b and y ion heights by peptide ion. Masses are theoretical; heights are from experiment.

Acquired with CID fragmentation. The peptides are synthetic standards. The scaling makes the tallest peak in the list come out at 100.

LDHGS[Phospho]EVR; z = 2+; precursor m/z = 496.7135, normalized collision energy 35
picco 175.119: 7 "y1"
picco 229.118: 3 "b2"
picco 274.187: 32 "y2"
picco 314.129: 1 "y5 2+"
picco 366.177: 11 "b3"
picco 382.658: 100 "y6 2+"
picco 403.230: 11 "y3"
picco 409.658: 2 "b7 2+"
picco 423.199: 3 "b4"
picco 440.171: 14 "y7 2+"
picco 570.228: 1 "y4"
picco 590.197: 2 "b5"
picco 627.250: 7 "y5"
picco 719.240: 10 "b6"
picco 764.309: 6 "y6"
picco 818.308: 6 "b7"

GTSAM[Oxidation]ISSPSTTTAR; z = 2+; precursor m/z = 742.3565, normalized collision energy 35
picco 347.204: 3 "y3"
picco 448.251: 4 "y4"
picco 464.181: 4 "b5"
picco 549.299: 4 "y5"
picco 577.265: 14 "b6"
picco 584.287: 4 "y11 2+"
picco 636.331: 2 "y6"
picco 663.322: 4 "y13 2+"
picco 664.297: 8 "b7"
picco 733.384: 100 "y7"
picco 751.329: 2 "b8"
picco 820.416: 35 "y8"
picco 907.448: 69 "y9"
picco 1020.532: 21 "y10"
picco 1036.462: 2 "b11"
picco 1137.509: 1 "b12"
picco 1167.567: 10 "y11"
picco 1238.604: 2 "y12"
picco 1309.594: 2 "b14"

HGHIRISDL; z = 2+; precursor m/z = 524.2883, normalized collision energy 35
picco 195.088: 37 "b2"
picco 223.119: 2 "b4 2+"
picco 247.129: 4 "y2"
picco 301.169: 9 "b5 2+"
picco 332.147: 6 "b3"
picco 334.161: 2 "y3"
picco 357.712: 13 "b6 2+"
picco 358.719: 3 "y6 2+"
picco 401.228: 19 "b7 2+"
picco 427.248: 30 "y7 2+"
picco 445.231: 11 "b4"
picco 447.245: 25 "y4"
picco 455.759: 55 "y8 2+"
picco 458.741: 100 "b8 2+"
picco 601.332: 6 "b5"
picco 603.346: 23 "y5"
picco 714.416: 4 "b6"
picco 716.430: 42 "y6"
picco 801.448: 2 "b7"
picco 853.489: 82 "y7"
picco 910.510: 36 "y8"
picco 916.475: 2 "b8"

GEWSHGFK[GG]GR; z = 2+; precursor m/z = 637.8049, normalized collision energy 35
picco 187.071: 1 "b2"
picco 232.140: 7 "y2"
picco 299.124: 1 "b5 2+"
picco 373.151: 5 "b3"
picco 401.169: 1 "b7 2+"
picco 408.217: 53 "y6 2+"
picco 451.733: 26 "y7 2+"
picco 460.183: 7 "b4"
picco 474.278: 19 "y3"
picco 522.238: 1 "b8 2+"
picco 544.773: 49 "y8 2+"
picco 597.242: 19 "b5"
picco 609.294: 18 "y9 2+"
picco 621.347: 27 "y4"
picco 654.263: 7 "b6"
picco 678.368: 100 "y5"
picco 801.331: 12 "b7"
picco 815.427: 40 "y6"
picco 902.459: 28 "y7"
picco 1043.469: 8 "b8"
picco 1088.538: 3 "y8"
picco 1100.491: 2 "b9"

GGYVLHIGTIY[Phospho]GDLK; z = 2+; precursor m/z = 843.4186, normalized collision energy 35
picco 260.197: 8 "y2"
picco 278.114: 4 "b3"
picco 375.224: 4 "y3"
picco 377.182: 12 "b4"
picco 399.219: 2 "b8 2+"
picco 432.245: 6 "y4"
picco 445.207: 4 "y7 2+"
picco 449.743: 2 "b9 2+"
picco 473.718: 2 "y8 2+"
picco 490.266: 7 "b5"
picco 506.285: 5 "b10 2+"
picco 530.260: 9 "y9 2+"
picco 598.789: 18 "y10 2+"
picco 627.325: 48 "b6"
picco 655.331: 18 "y11 2+"
picco 656.310: 5 "b12 2+"
picco 675.275: 22 "y5"
picco 704.865: 18 "y12 2+"
picco 713.824: 20 "b13 2+"
picco 740.409: 100 "b7"
picco 770.366: 12 "b14 2+"
picco 786.397: 31 "y13 2+"
picco 788.359: 15 "y6"
picco 797.430: 24 "b8"
picco 814.908: 34 "y14 2+"
picco 889.407: 20 "y7"
picco 898.478: 7 "b9"
picco 946.428: 97 "y8"
picco 1011.562: 15 "b10"
picco 1059.512: 52 "y9"
picco 1196.571: 52 "y10"
picco 1254.592: 6 "b11"
picco 1309.655: 16 "y11"
picco 1311.613: 8 "b12"
picco 1408.724: 18 "y12"
picco 1426.640: 60 "b13"
picco 1539.724: 19 "b14"